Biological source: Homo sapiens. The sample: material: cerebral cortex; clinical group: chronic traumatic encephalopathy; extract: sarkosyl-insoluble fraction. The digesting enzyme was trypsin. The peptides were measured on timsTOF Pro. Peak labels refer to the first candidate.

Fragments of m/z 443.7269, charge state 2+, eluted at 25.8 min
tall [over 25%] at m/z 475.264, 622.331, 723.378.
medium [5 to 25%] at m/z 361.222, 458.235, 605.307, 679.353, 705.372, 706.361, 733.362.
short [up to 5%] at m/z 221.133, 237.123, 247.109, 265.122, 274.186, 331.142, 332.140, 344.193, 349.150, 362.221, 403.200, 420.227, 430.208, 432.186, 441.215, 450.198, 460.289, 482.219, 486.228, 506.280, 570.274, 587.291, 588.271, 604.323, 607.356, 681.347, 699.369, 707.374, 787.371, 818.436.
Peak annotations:
- a2, 237.123
- b2-18, 247.109
- b2, 265.122
- y2, 274.186
- int(FNS-18), 331.142
- y3-17, 344.193
- int(FNS), 349.150
- y3, 361.222
- int(TFNS), 450.198
- y4-17, 458.235
- y4, 475.264
- y5-18, 604.323
- y5-17, 605.307
- y5, 622.331
- y6-18, 705.372
- y6-17, 706.361
- y6, 723.378
Candidate: YTFNSVR
Estimated confidence: 0.99
Modified residues: none; Formula: C40H59N11O12; Calculated mass: 885.4345 Da; Mass error: +5.4 ppm; Matched intensity: 81%; Bonds covered: 5 of 6; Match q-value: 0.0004; Neutral mass: 885.439 Da; Termini: one end was not made by the enzyme